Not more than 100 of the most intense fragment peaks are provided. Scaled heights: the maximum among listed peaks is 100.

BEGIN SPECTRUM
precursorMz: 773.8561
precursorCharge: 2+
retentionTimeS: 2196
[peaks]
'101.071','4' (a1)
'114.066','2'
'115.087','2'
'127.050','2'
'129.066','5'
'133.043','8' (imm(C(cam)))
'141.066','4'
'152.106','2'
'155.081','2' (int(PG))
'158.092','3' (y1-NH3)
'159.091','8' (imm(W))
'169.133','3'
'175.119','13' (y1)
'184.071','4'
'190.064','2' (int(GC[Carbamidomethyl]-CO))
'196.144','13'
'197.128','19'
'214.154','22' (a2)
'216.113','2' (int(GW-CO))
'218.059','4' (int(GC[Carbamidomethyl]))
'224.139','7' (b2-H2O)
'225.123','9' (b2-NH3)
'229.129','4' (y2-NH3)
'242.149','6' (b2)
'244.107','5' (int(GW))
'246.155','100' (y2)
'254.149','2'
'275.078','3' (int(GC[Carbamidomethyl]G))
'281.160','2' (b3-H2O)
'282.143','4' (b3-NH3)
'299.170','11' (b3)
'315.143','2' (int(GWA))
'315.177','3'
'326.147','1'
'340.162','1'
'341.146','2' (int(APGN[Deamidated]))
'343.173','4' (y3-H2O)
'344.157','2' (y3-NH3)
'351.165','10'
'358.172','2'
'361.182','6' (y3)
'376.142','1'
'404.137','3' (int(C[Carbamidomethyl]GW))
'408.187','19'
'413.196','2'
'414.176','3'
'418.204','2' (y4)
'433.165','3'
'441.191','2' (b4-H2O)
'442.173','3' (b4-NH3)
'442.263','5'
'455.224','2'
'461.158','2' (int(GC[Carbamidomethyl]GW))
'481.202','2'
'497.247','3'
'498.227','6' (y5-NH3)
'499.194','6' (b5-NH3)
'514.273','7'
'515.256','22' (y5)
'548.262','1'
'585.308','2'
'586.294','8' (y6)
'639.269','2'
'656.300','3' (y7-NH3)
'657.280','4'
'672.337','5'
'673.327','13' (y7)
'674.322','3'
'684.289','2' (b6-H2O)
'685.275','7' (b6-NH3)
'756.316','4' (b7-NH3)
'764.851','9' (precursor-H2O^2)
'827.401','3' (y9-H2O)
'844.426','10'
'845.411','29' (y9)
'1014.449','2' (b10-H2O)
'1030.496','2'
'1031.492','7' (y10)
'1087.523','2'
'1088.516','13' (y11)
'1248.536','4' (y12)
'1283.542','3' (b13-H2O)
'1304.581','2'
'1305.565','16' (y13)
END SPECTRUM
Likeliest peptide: QLGC[Carbamidomethyl]GWATSAPGN[Deamidated]AR (confident)
Mods: carbamidomethylation on C4 and deamidation on N13
Chemical formula: C64H99N21O22S
Calculated monoisotopic mass: 1545.6994 Da
Error: -1.1 ppm
Intensity explained: 72%
Protein: Scavenger receptor cysteine-rich domain-containing protein DMBT1 (DMBT1, Q9UGM3)
Precursor neutral mass: 1545.698 Da
Residues whose order the peaks leave open: Q1-L2, A7-T8

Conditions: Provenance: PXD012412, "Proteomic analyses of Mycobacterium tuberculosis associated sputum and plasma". Species in the dataset: Mycobacterium tuberculosis and Homo sapiens. Recorded for this sample: extract: FASP tryptic digest. Digestion of the proteins employed trypsin. Fragmentation: HCD; instrument: Q Exactive.